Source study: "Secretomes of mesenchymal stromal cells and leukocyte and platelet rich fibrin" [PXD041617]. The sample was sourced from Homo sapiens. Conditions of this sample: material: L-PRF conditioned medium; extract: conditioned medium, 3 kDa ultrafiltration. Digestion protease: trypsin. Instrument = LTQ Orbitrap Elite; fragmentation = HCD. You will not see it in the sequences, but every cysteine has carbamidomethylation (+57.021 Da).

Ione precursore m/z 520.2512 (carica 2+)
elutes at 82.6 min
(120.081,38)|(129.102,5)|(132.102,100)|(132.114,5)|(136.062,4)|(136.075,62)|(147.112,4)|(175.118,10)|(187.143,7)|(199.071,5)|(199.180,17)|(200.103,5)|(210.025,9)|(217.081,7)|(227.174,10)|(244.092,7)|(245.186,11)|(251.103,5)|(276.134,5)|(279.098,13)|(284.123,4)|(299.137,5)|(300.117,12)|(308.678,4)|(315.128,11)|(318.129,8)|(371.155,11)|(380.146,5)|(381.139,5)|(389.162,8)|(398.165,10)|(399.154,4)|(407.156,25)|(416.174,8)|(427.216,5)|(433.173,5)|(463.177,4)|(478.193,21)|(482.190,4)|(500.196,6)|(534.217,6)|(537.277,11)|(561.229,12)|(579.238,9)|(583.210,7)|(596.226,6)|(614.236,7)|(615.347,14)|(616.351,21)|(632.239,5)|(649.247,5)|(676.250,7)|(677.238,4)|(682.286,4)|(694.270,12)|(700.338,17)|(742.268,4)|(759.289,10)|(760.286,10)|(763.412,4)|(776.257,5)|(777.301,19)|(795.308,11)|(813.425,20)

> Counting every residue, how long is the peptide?
Residue count: 9.

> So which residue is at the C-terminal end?
Residue: leucine or isoleucine (L/I).

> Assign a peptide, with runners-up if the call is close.
YDQATDTIL
Estimated probability: 99%

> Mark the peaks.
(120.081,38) none|(129.102,5) none|(132.102,100) y1|(132.114,5) none|(136.062,4) none|(136.075,62) imm Y|(147.112,4) none|(175.118,10) none|(187.143,7) none|(199.071,5) internal TD-H2O|(199.180,17) none|(200.103,5) internal QA|(210.025,9) none|(217.081,7) internal TD|(227.174,10) y2-H2O|(244.092,7) internal DQ|(245.186,11) y2|(251.103,5) a2|(276.134,5) none|(279.098,13) b2|(284.123,4) none|(299.137,5) none|(300.117,12) internal TDT-H2O|(308.678,4) none|(315.128,11) internal DQA|(318.129,8) internal TDT|(371.155,11) none|(380.146,5) none|(381.139,5) none|(389.162,8) none|(398.165,10) none|(399.154,4) none|(407.156,25) b3|(416.174,8) internal DQAT|(427.216,5) none|(433.173,5) none|(463.177,4) none|(478.193,21) b4|(482.190,4) none|(500.196,6) none|(534.217,6) none|(537.277,11) none|(561.229,12) b5-H2O|(579.238,9) b5|(583.210,7) none|(596.226,6) none|(614.236,7) none|(615.347,14) none|(616.351,21) none|(632.239,5) none|(649.247,5) none|(676.250,7) none|(677.238,4) b6-NH3|(682.286,4) none|(694.270,12) b6|(700.338,17) none|(742.268,4) none|(759.289,10) none|(760.286,10) none|(763.412,4) none|(776.257,5) none|(777.301,19) b7-H2O|(795.308,11) b7|(813.425,20) none

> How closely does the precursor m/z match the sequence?
Expected m/z 520.2508; deviation +0.9 ppm.

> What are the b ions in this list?
b2, b3, b4, b5, b6 and b7.